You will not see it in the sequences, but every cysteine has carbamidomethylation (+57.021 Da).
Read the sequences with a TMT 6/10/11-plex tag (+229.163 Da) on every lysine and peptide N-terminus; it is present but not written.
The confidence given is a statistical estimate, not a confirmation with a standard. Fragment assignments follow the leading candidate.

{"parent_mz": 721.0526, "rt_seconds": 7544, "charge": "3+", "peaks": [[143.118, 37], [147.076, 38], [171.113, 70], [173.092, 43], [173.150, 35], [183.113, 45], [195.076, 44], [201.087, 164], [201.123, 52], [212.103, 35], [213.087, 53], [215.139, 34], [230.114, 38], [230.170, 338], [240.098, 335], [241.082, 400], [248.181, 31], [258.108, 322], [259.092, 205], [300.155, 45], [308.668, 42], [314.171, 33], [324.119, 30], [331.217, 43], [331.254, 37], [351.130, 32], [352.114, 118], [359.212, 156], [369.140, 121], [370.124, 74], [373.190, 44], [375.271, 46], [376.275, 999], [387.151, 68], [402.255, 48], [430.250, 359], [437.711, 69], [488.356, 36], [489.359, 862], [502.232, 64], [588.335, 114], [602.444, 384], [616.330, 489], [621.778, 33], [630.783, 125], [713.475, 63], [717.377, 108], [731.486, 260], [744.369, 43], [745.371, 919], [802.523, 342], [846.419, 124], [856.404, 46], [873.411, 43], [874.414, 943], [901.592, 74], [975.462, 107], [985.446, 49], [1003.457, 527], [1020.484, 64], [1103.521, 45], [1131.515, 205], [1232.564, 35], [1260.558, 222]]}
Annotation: internal-VA-CO 143.118 | internal-VA 171.113 | internal-AE-CO 173.092 | internal-AE 201.087 | internal-EQ-CO 230.114 | intact tag 230.170 | internal-EQ-H2O 240.098 | internal-EE-H2O 241.082 | internal-EQ 258.108 | internal-EE 259.092 | internal-EVA 300.155 | internal-AEL 314.171 | a1 331.217 | b1 359.212 | internal-EEQ-H2O 369.140 | y1 376.275 | internal-EEQ 387.151 | a2 402.255 | b2 430.250 | y2 489.359 | a3 588.335 | y3 602.444 | b3 616.330 | y4-H2O 713.475 | a4 717.377 | y4 731.486 | b4 745.371 | y5 802.523 | a5 846.419 | b5-H2O 856.404 | b5 874.414 | y6 901.592 | a6 975.462 | b6-H2O 985.446 | b6 1003.457 | a7 1103.521 | b7 1131.515 | a8 1232.564 | b8 1260.558
First choice: EAWEEEQEVAELLK (confidence 99%)
Molecular formula: C91[13C]8H155N19[15N]2O32; Calculated monoisotopic mass: 2160.1356 Da; Cleavages seen: 13 of 13; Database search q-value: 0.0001; Protein: Tyrosine-protein kinase BAZ1B (BAZ1B, Q9UIG0); Protein positions: 64-77; Precursor neutral mass: 2160.136 Da

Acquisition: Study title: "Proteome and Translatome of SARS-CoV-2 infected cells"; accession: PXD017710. The sample under study is from Homo sapiens. Conditions of this sample: run type: fraction series; material: cells; fraction: 1. The digest was prepared with trypsin. Recorded with HCD fragmentation (instrument: Q Exactive HF).